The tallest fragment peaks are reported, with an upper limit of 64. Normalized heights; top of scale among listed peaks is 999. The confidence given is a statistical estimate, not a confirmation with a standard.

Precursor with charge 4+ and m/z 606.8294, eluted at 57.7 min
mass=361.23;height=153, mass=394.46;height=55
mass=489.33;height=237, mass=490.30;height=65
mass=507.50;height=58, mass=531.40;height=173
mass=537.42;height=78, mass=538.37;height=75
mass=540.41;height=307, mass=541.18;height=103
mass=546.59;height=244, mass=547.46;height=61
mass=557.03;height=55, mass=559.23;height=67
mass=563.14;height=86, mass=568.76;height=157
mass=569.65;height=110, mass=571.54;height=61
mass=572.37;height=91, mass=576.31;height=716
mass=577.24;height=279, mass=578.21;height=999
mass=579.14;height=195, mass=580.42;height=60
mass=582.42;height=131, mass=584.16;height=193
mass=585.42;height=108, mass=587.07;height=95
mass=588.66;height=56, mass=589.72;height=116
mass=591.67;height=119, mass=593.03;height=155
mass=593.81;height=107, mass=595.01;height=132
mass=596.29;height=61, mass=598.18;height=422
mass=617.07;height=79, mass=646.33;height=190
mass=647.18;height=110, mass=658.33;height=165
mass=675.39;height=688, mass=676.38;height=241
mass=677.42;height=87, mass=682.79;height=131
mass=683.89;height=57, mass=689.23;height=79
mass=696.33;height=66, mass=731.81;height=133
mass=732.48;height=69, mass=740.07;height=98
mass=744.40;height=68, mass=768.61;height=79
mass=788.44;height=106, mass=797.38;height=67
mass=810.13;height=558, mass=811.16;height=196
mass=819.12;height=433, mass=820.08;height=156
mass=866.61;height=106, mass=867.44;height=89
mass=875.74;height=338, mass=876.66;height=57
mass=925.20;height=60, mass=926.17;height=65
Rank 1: AHLRLPVASFAEADGTLVSQEGR - 0.99
Chemical formula: C105H170N32O34
Calculated monoisotopic mass: 2423.2557 Da
Precursor error: +13.5 ppm
Share of listed intensity explained: 41%
Order taken from the database: A1-A11, E12-A13, E21-R23
Peaks accounted for:
361.23  y3
489.33  y4
490.30  y4 M+1
531.40  y10^2+
576.31  y5
577.24  y5 M+1
582.42  b11^2+
675.39  y6
676.38  y6 M+1
740.07  b14^2+
768.61  b15^2+
788.44  y7
810.13  b16-18^2+
819.12  b16^2+
866.61  b17-18^2+
875.74  b17^2+
925.20  b18^2+

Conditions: Enzymatic digestion was performed using trypsin. Recorded with CID fragmentation (instrument: Orbitrap Fusion). Expect fragment mass errors of up to 0.5 m/z.